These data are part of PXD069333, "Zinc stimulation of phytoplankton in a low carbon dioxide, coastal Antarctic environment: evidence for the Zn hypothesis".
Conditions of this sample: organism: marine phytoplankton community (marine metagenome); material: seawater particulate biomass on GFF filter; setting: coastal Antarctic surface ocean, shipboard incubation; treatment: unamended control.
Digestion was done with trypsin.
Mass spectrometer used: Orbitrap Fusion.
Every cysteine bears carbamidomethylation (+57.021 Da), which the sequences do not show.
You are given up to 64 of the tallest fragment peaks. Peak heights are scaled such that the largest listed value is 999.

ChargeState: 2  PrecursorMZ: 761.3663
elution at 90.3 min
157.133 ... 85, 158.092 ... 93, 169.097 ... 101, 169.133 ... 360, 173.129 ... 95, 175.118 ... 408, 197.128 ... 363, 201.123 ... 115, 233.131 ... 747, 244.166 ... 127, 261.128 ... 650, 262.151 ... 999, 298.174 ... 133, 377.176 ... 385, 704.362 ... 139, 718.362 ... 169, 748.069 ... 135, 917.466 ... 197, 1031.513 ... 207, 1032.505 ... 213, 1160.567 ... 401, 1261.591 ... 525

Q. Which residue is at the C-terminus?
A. That is arginine (R).

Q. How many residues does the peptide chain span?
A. The peptide has 13 residues.

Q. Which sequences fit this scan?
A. M(+15.99)LTENAQELVDSR
Match probability: 99%
Runners-up: none found

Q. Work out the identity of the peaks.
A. 175.118 y1, 262.151 y2, 377.176 y3, 718.362 y6, 917.466 y8, 1031.513 y9, 1160.567 y10, 1261.591 y11, 261.128 b2, 158.092 y1-NH3, 197.128 b2-CH4SO, 298.174 b3-CH4SO, 233.131 a2

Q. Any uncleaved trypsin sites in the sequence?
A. Missed sites: 0.

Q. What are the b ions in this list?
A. b2.

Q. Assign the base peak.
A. For m/z 262.151, the assignment is y2: the last 2 residues (SR), charge 1+.

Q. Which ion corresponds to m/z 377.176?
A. Assignment for m/z 377.176: y3, i.e. the last 3 residues (DSR), charge 1+.